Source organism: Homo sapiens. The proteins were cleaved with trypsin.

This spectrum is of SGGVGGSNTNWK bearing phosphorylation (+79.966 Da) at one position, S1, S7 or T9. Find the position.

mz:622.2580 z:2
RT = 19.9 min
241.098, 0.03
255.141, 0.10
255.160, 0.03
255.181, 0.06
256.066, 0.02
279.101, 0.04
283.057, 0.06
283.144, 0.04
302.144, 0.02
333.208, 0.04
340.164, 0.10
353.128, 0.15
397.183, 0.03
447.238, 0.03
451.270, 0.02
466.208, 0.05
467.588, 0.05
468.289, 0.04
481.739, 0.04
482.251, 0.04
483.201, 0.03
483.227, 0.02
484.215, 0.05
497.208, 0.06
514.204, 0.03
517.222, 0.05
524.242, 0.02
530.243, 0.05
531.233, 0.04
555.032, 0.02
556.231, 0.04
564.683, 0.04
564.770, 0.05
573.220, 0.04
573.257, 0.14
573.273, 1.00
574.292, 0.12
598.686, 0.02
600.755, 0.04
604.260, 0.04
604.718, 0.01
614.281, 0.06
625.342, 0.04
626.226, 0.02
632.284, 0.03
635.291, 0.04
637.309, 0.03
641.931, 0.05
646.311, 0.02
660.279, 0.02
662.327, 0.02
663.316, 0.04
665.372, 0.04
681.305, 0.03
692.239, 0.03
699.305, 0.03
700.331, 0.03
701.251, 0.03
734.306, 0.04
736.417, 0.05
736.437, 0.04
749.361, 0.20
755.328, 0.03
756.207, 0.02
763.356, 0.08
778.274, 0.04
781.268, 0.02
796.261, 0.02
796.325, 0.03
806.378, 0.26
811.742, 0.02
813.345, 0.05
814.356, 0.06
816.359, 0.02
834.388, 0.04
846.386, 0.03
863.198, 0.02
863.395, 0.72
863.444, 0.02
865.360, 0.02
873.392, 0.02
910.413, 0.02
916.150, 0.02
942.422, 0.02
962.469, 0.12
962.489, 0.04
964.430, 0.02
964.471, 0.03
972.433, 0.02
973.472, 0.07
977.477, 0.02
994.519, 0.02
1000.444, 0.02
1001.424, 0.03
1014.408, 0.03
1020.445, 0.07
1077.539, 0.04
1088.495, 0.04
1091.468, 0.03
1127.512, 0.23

The modification is assigned to S1: S[+79.9663]GGVGGSNTNWK. The assignment to S1 agrees with y6 at 749.361, y7 at 806.378 and y8 at 863.395, while the assignment to S7 does not. S1 fits y6 at 749.361, y7 at 806.378 and y8 at 863.395; the alternative, T9, fails to.

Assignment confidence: 99%
Explained peaks:
b4-H3PO4	283.144
b5-H3PO4	340.164
b6-H3PO4	397.183
y3	447.238
y9^2+	481.739
b7-H3PO4	484.215
y11-NH3^2+	530.243
p-H3PO4^2+	573.273
y5	662.327
b9-H3PO4	699.305
y6	749.361
y7	806.378
b10-H3PO4	813.345
y8-NH3	846.386
y8	863.395
y9	962.469